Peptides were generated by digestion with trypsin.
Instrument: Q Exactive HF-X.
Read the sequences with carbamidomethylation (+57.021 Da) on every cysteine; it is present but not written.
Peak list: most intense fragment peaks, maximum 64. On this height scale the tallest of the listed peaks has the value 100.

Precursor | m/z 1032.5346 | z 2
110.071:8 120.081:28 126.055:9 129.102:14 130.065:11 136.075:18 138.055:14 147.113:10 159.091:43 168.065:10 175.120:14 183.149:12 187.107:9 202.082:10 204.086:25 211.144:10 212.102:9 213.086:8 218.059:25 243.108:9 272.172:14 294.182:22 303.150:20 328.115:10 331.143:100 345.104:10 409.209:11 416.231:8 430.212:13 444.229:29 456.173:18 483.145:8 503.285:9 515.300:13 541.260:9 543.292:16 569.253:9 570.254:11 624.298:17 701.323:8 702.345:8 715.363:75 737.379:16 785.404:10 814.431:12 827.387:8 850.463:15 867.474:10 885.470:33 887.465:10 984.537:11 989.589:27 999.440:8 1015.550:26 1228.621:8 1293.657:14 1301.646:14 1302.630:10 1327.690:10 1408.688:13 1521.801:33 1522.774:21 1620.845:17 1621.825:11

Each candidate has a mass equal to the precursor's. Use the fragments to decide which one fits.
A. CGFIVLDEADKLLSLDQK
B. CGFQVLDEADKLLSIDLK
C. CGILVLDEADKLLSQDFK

The answer is C. How many b and y ions match? 4 for A, 3 for B and 16 for C.

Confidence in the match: near certain
Fragment matches: 120.081 = immonium F, 129.102 = y1-H2O, 147.113 = y1, 218.059 = b2, 294.182 = y2, 303.150 = a3, 331.143 = b3, 409.209 = y3, 416.231 = a4, 444.229 = b4, 515.300 = a5, 543.292 = b5, 624.298 = y5, 737.379 = y6, 850.463 = y7, 867.474 = y15(2+), 1293.657 = y11, 1327.690 = b12, 1408.688 = y12, 1521.801 = y13, 1620.845 = y14